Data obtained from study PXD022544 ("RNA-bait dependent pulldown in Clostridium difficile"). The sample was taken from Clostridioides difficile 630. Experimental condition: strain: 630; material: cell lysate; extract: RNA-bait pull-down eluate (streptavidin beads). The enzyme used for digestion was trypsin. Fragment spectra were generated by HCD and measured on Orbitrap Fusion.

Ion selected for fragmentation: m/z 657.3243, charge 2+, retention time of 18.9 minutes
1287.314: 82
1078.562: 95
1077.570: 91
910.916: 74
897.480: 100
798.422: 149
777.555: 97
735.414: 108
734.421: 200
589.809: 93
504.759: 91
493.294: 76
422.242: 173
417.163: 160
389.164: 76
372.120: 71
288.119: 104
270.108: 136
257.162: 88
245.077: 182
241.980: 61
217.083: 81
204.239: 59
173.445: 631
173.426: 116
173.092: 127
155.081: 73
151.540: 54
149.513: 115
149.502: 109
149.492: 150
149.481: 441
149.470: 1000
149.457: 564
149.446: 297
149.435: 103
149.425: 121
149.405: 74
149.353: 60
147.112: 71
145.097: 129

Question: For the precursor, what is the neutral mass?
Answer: 1312.634 Da, obtained as 2 × (m/z − 1.00728).

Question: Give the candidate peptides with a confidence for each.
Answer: ATDEVM[+15.9949]TKFQK
Confidence: high

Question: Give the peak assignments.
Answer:
mz,ion
734.421,y6-CH4SO
422.242,y3
417.163,b4
798.422,y6
270.108,b3-H2O
145.097,a2
173.092,b2
288.119,b3
897.480,y7
504.759,y8-H2O++
257.162,y2-H2O
155.081,b2-H2O
147.112,y1

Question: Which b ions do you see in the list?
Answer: b2, b3 and b4.

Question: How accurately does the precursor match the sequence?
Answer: Calculation gives m/z 657.3239, hence an error of +0.6 ppm.